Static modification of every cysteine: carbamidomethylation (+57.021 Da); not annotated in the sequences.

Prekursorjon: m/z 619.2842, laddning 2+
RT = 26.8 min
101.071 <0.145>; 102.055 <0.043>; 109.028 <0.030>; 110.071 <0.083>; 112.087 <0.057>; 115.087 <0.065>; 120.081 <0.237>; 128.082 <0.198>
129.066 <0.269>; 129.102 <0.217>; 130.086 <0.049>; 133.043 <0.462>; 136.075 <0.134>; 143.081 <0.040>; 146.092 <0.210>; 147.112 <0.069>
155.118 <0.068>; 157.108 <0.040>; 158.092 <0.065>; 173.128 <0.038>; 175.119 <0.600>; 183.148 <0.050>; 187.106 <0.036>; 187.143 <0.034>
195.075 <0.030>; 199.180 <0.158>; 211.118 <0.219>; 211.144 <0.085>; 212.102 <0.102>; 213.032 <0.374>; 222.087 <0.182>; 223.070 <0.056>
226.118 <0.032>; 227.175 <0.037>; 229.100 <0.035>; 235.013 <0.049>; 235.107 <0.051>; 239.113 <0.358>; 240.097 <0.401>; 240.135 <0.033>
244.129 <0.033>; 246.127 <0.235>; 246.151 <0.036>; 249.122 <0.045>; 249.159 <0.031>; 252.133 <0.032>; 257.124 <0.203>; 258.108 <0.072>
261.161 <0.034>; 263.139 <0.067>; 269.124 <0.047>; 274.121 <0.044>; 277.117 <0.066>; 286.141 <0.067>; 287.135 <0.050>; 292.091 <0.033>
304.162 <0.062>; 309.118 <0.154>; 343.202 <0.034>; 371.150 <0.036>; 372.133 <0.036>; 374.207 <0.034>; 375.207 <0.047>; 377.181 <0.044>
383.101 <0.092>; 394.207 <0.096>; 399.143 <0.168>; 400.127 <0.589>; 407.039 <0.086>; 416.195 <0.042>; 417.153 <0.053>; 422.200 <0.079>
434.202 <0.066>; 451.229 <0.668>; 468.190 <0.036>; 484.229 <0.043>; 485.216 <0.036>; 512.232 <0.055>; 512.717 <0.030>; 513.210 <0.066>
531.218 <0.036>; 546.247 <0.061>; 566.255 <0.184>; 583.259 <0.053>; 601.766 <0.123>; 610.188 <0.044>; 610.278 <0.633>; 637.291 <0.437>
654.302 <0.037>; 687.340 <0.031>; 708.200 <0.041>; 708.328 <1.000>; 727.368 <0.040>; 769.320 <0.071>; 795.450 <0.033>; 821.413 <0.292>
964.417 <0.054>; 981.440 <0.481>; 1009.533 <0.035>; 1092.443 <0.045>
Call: QQCIAADFER
Estimated confidence: near certain, 99%
Also possible: nothing close
PTMs: only the fixed ones
Calculated mass: 1236.5557 Da
Precursor error: -1.5 ppm
Bonds covered: 8 of 9
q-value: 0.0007
Protein: aspartate--tRNA ligase (DASC09_031610, A0AAV5QMP2)
Order not fixed by the main ion series: none
Peak identities:
m/z 101.071: a(1)
m/z 102.055: immonium E
m/z 112.087: immonium R-NH3
m/z 115.087: int. AA-CO
m/z 120.081: immonium F
m/z 133.043: immonium C(cam)
m/z 143.081: int. AA
m/z 157.108: y(1)-H2O
m/z 158.092: y(1)-NH3
m/z 175.119: y(1)
m/z 239.113: b(2)-H2O
m/z 240.097: b(2)-NH3
m/z 246.127: int. CI-CO
m/z 249.122: int. FE-CO
m/z 257.124: b(2)
m/z 258.108: int. AAD
m/z 274.121: int. CI
m/z 277.117: int. FE
m/z 287.135: y(2)-NH3
m/z 304.162: y(2)
m/z 399.143: b(3)-H2O
m/z 400.127: b(3)-NH3
m/z 416.195: int. CIAA
m/z 417.153: b(3)
m/z 434.202: y(3)-NH3
m/z 451.229: y(3)
m/z 512.232: b(4)-H2O
m/z 513.210: b(4)-NH3
m/z 546.247: y(9)-H2O++
m/z 566.255: y(4)
m/z 583.259: b(5)-H2O
m/z 610.278: precursor-H2O++
m/z 637.291: y(5)
m/z 654.302: b(6)-H2O
m/z 708.328: y(6)
m/z 769.320: b(7)-H2O
m/z 821.413: y(7)
m/z 964.417: y(8)-NH3
m/z 981.440: y(8)

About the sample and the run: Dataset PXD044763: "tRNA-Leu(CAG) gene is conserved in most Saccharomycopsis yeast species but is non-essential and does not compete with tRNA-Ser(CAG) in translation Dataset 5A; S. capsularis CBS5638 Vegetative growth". In terms of species, the sample is from Saccharomycopsis capsularis. Sample details: strain: CBS5638; material: cells; time: 3 days (vegetative growth); medium: YPD agar. enzyme=trypsin. The instrument in this experiment was Q Exactive; ions were fragmented by HCD.